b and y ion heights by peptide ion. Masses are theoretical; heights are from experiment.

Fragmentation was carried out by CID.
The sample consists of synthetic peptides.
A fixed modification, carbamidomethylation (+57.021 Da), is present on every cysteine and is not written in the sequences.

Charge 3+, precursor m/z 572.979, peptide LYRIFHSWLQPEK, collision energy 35
187.108	3	y3(2+)
217.132	3	b3(2+)
251.137	3	y4(2+)
276.155	25	y2
277.155	8	b2
347.208	6	b5(2+)
373.208	21	y3
400.719	13	y6(2+)
415.737	29	b6(2+)
433.256	5	b3
444.235	11	y7(2+)
459.253	27	b7(2+)
501.267	9	y4
552.293	32	b8(2+)
586.298	6	y9(2+)
608.835	6	b9(2+)
614.351	22	y5
672.864	32	b10(2+)
693.408	14	b5
720.891	100	y11(2+)
721.391	100	b11(2+)
785.912	15	b12(2+)
800.430	14	y6
802.423	8	y12(2+)
830.467	14	b6
887.462	25	y7
917.499	6	b7
1024.521	1	y8
1103.578	1	b8
1216.663	1	b9
1344.721	1	b10

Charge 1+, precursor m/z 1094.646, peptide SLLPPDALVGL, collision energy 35
314.207	1	b3
401.276	1	y4
411.260	1	b4
472.313	1	y5
508.313	1	b5
587.340	1	y6
623.340	1	b6
684.393	1	y7
694.377	5	b7
781.445	100	y8
807.461	13	b8
894.529	12	y9
906.529	39	b9
963.551	10	b10
1007.614	1	y10

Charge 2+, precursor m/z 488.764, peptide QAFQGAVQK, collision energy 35
147.113	7	y1
200.103	6	b2
223.142	1	y4(2+)
251.653	1	y5(2+)
275.171	16	y2
315.682	10	y6(2+)
347.171	13	b3
374.240	24	y3
389.216	20	y7(2+)
424.735	3	y8(2+)
445.277	10	y4
475.230	5	b4
502.298	100	y5
532.251	1	b5
603.289	2	b6
630.357	22	y6
702.357	3	b7
777.425	21	y7
830.416	5	b8
848.462	2	y8

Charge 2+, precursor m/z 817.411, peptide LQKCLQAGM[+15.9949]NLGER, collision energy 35
242.150	5	b2
304.162	2	y2
361.183	12	y3
370.245	5	b3
432.206	1	y8(2+)
450.242	1	b8(2+)
474.267	6	y4
496.235	2	y9(2+)
523.760	1	b9(2+)
530.276	22	b4
580.781	1	b10(2+)
588.310	12	y5
632.792	2	y11(2+)
637.323	1	b11(2+)
643.360	15	b5
665.834	8	b12(2+)
696.840	100	y12(2+)
730.355	2	b13(2+)
735.345	10	y6
760.869	9	y13(2+)
771.418	29	b6
792.367	45	y7
842.455	16	b7
863.404	45	y8
899.477	3	b8
991.463	36	y9
1046.512	3	b9
1104.547	24	y10
1160.555	2	b10
1264.577	42	y11
1273.639	7	b11
1330.661	2	b12
1392.672	13	y12
1459.703	8	b13
1520.731	1	y13

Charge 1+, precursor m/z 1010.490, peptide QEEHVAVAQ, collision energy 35
387.151	1	b3
388.219	1	y4
487.287	2	y5
524.210	6	b4
623.278	30	b5
624.346	11	y6
694.315	34	b6
753.389	11	y7
793.384	100	b7
864.421	86	b8
882.432	4	y8

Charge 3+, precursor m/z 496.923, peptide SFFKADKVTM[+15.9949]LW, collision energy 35
205.097	24	y1
235.108	13	b2
291.158	1	b5(2+)
318.181	9	y2
382.176	3	b3
397.217	1	y6(2+)
412.719	2	b7(2+)
462.253	5	b8(2+)
465.217	3	y3
490.250	1	y8(2+)
510.271	1	b4
512.777	2	b9(2+)
554.297	7	y9(2+)
566.264	2	y4
581.308	1	b5
586.294	13	b10(2+)
627.831	54	y10(2+)
642.836	100	b11(2+)
665.333	1	y5
696.335	5	b6
701.365	3	y11(2+)
793.428	1	y6
824.430	1	b7
908.455	1	y7
923.499	1	b8
979.492	1	y8
1024.546	1	b9
1107.587	1	y9

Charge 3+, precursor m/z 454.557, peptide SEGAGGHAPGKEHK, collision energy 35
147.113	1	y1
207.111	1	y3(2+)
217.082	17	b2
274.103	4	b3
284.172	1	y2
334.143	1	b8(2+)
345.140	5	b4
348.195	2	y6(2+)
382.670	5	b9(2+)
383.714	1	y7(2+)
402.162	2	b5
411.180	4	b10(2+)
413.214	3	y3
459.183	1	b6
475.228	1	b11(2+)
480.754	2	y9(2+)
509.265	23	y10(2+)
539.749	3	b12(2+)
541.309	1	y4
544.783	7	y11(2+)
573.294	100	y12(2+)
596.242	2	b7
598.331	1	y5
608.279	4	b13(2+)
637.815	2	y13(2+)
667.279	1	b8
695.383	2	y6
766.421	1	y7
949.449	1	b11